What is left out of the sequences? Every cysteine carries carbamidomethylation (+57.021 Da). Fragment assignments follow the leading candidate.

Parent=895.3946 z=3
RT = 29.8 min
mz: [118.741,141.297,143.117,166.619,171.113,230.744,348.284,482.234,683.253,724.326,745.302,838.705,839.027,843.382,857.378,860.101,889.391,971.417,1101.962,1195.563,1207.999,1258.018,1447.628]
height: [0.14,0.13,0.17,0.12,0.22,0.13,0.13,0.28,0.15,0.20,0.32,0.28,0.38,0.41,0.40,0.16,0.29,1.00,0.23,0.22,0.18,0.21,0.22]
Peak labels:
971.417	y9
857.378	b15++
745.302	y13++
889.391	prec-H2O+++
482.234	y4
1101.962	b20++
1195.563	b11
1447.628	b13
171.113	b2
724.326	b13++
1207.999	y21++
143.117	a2
Match: AVVGETTHREDHDEHPYGGDGYSR
Confidence: 90%
Theoretical neutral mass: 2683.1647 Da | Share of listed intensity explained: 63% | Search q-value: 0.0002 | Neutral mass: 2683.162 Da | Residues the ladder does not order: A1-V2, G4-D11, H12-D13, E14-H15, P16-D20, G21-R24

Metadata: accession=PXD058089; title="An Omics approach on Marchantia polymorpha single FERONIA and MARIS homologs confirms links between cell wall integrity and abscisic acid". Taxonomy: Marchantia polymorpha. Experimental condition: run type: fraction series; material: thallus with rhizoids; pooled conditions: Tak-1, Tak-2, Mpfer-1, Mpmri-1; extract: strong cation exchange fractionation; fraction: SCX fraction 8. The peptides come from proteins digested with trypsin. Spectra from Q Exactive Plus, fragmentation method HCD.